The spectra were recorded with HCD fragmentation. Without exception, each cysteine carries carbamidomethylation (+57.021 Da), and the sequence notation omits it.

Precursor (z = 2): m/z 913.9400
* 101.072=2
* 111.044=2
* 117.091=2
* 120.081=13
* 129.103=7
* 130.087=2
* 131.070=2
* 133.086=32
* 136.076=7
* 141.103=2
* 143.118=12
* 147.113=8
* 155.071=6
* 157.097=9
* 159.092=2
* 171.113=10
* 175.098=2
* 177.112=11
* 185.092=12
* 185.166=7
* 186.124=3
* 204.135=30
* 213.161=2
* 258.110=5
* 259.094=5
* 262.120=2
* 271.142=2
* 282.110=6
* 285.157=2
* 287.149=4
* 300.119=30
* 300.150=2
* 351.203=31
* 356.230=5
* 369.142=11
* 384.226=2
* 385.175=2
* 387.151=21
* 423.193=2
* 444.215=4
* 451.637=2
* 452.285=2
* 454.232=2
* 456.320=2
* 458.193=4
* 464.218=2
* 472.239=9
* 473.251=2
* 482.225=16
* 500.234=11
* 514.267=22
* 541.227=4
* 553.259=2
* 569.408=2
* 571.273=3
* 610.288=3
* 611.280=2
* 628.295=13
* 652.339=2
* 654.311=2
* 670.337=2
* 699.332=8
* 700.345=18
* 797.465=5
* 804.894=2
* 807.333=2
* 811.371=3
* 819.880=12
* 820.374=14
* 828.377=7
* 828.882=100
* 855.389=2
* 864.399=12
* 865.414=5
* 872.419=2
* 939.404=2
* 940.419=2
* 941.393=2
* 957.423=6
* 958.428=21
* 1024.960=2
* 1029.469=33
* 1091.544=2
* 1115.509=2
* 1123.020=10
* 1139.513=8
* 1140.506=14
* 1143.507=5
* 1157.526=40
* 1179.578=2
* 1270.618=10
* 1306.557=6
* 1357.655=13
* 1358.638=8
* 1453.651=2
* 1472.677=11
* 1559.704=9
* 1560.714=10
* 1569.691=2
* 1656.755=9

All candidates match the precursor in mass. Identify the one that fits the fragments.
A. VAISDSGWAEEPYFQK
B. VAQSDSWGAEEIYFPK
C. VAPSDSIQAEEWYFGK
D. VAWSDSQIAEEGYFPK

Option C: VAPSDSIQAEEWYFGK. The b and y ions that match come to 5 for A, 5 for B, 17 for C and 5 for D.

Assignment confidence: 0.99
Assignments: imm(Q) (101.072), imm(F) (120.081), y1-H2O+ (129.103), y1-NH3+ (130.087), imm(Y) (136.076), a2+ (143.118), y1+ (147.113), PS-CO internal (157.097), imm(W) (159.092), b2+ (171.113), PS internal (185.092), y2-H2O+ (186.124), y2+ (204.135), EE internal (259.094), PSD-H2O internal (282.110), PSD internal (300.119), y3+ (351.203), PSDS internal (387.151), PSDSI internal (500.234), y4+ (514.267), PSDSIQ internal (628.295), b7+ (670.337), y5+ (700.345), y6-H2O+ (811.371), y14-H2O++ (819.880), y14-NH3++ (820.374), y14++ (828.882), y15-H2O++ (855.389), y15++ (864.399), y7-H2O+ (940.419), y7+ (958.428), y8+ (1029.469), y9-H2O+ (1139.513), y9-NH3+ (1140.506), y9+ (1157.526), y10+ (1270.618), y11+ (1357.655), y12+ (1472.677), y13+ (1559.704), y13+ iso1 (1560.714), y14+ (1656.755)